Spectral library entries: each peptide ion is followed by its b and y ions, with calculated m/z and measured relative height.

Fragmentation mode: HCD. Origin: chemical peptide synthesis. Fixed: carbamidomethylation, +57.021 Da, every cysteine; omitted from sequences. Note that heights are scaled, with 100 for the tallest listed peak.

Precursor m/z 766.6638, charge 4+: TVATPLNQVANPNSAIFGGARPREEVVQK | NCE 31
147.11 13 y1+
201.12 90 b2+
272.16 56 b3+
275.17 1 y2+
373.21 32 b4+
444.25 3 y7++
473.31 3 y4+
581.99 5 y16+++
602.35 5 y5+
620.00 2 y17+++
652.35 51 y18+++
663.37 6 y12++
736.90 22 y13++
747.07 11 y21+++
793.44 18 y14++
821.43 8 b24+++
825.45 5 b8+
827.77 10 y23+++
828.96 7 y15++
864.45 4 b25+++
865.46 1 y24+++
872.48 37 y16++
897.47 2 b26+++
897.82 43 y25+++
924.51 1 b9+
929.50 7 y17++
931.50 10 y26+++
978.03 100 y18++
995.55 4 b10+
1035.05 73 y19++
1070.57 82 y20++
1109.59 1 b11+
1120.10 30 y21++
1140.65 1 y9+
1184.13 20 y22++
1231.65 1 b24++
1241.15 28 y23++
1297.69 2 y24++

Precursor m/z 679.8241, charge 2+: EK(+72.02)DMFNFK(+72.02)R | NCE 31
175.12 72 y1+
330.17 28 b2+
362.15 2 b5++
375.24 23 y2+
445.19 25 b3+
515.24 6 y7++
522.30 48 y3+
615.30 5 y8++
636.35 84 y4+
783.41 96 y5+
837.34 1 b6+
914.46 31 y6+
1029.48 100 y7+
1229.60 2 y8+

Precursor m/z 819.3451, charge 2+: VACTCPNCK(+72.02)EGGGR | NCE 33
175.12 100 y1+
346.18 79 y4+
475.23 51 y5+
949.42 52 y8+

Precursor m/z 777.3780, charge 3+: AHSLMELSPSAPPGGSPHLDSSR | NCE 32
175.12 13 y1+
205.11 2 b4++
209.10 20 b2+
262.15 2 y2+
296.14 8 b3+
349.18 8 y3+
391.70 2 b7++
406.21 10 y7++
409.22 3 b4+
435.21 8 b8++
449.72 1 y8++
464.21 4 y4+
478.23 1 y9++
483.74 3 b9++
506.74 2 y10++
527.26 2 b10++
540.26 9 b5+
555.27 20 y11++
577.29 3 y5+
603.80 100 y12++
639.32 9 y13++
669.30 14 b6+
714.35 1 y6+
731.36 10 y15++
760.36 8 b16++
774.87 4 y16++
782.39 15 b7+
811.41 8 y7+
869.42 22 b8+
898.44 5 y8+
955.46 2 y9+
1012.48 10 y10+
1053.50 12 b10+
1109.53 29 y11+
1124.54 4 b11+
1206.59 25 y12+
1221.59 1 b12+
1277.62 3 y13+
1364.66 1 y14+
1461.71 1 y15+
1548.74 1 y16+
1661.82 1 y17+

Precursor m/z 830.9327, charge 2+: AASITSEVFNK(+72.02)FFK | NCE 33
143.08 40 b2+
147.11 20 y1+
230.11 86 b3+
294.18 29 y2+
343.20 9 b4+
441.25 39 y3+
444.25 12 b5+
531.28 1 b6+
609.31 10 y9++
641.37 35 y4+
755.41 46 y5+
902.48 78 y6+
906.46 2 b9+
1001.55 56 y7+
1130.59 32 y8+
1217.62 76 y9+
1318.67 100 y10+
1431.75 6 y11+
1518.78 4 y12+

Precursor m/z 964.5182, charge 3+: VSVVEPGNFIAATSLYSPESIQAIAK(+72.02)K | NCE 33
147.11 22 y1+
187.11 16 b2+
286.18 32 b3+
347.23 23 y2+
385.24 29 b4+
418.27 34 y3+
514.29 17 b5+
531.35 17 y4+
578.83 25 y10++
602.39 25 y5+
622.35 7 y11++
730.45 25 y6+
782.40 8 b8+
843.53 12 y7+
929.47 22 b9+
930.56 25 y8+
1042.56 9 b10+
1059.60 13 y9+
1113.59 8 b11+
1156.66 100 y10+
1184.63 6 b12+
1243.69 70 y11+
1406.75 50 y12+
1485.79 20 b15+
1519.84 9 y13+
1606.87 11 y14+